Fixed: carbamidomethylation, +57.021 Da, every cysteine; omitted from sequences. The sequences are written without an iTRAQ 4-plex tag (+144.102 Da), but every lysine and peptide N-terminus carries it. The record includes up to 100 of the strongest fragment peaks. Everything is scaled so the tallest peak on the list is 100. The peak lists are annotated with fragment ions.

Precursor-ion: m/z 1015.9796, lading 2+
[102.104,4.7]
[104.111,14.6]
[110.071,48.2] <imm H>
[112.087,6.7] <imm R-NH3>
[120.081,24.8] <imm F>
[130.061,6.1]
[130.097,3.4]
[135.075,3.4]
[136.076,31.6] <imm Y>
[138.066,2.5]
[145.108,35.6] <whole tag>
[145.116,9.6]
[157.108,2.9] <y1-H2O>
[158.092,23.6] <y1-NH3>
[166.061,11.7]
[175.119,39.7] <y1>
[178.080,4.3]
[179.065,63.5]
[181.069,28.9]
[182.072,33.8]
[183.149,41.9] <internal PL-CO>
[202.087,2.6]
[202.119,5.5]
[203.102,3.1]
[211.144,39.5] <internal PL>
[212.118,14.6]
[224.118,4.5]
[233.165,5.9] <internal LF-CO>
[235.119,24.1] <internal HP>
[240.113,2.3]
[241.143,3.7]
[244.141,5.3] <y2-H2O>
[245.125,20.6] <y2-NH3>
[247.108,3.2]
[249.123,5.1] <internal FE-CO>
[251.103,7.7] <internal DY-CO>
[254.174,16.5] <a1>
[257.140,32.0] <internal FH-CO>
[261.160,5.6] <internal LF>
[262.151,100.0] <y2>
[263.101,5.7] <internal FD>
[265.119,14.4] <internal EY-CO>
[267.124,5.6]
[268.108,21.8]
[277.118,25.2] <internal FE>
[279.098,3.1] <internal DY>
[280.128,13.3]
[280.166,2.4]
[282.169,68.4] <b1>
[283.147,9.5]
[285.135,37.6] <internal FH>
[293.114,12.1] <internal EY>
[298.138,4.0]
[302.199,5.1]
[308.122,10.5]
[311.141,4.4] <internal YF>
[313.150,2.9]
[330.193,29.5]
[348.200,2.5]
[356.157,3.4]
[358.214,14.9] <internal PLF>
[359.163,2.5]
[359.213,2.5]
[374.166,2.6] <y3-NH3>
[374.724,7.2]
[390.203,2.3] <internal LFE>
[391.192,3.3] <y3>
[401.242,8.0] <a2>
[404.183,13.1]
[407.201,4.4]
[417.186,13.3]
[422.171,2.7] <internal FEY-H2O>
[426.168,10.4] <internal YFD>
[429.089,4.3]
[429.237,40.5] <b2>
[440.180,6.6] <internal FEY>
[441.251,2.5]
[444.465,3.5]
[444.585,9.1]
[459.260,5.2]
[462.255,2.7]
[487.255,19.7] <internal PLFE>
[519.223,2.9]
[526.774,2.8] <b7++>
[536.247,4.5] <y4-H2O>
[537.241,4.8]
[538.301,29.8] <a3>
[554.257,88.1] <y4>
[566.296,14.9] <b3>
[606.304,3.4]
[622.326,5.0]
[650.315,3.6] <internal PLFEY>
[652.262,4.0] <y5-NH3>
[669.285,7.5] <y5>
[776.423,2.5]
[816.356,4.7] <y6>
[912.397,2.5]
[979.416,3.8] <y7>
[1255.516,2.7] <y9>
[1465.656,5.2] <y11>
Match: HFHPLFEYFDYESR, probability 99%
PTMs: only the fixed ones
Precursor error: +0.1 ppm
Matched intensity: 69%
Cleavages seen: 11 of 13
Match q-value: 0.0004
Precursor neutral mass: 2029.945 Da
Order not shown by the fragments: P4-L5, F6-E7

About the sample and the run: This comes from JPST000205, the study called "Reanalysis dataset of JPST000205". Taxonomy: Homo sapiens. Experimental condition: strain: HCT116; material: cells; health: colorectal cancer; itraq mix: metastatic clone (116, 117) vs non-metastatic parent clone (114, 115). enzyme=trypsin. Measured on LTQ Orbitrap Velos.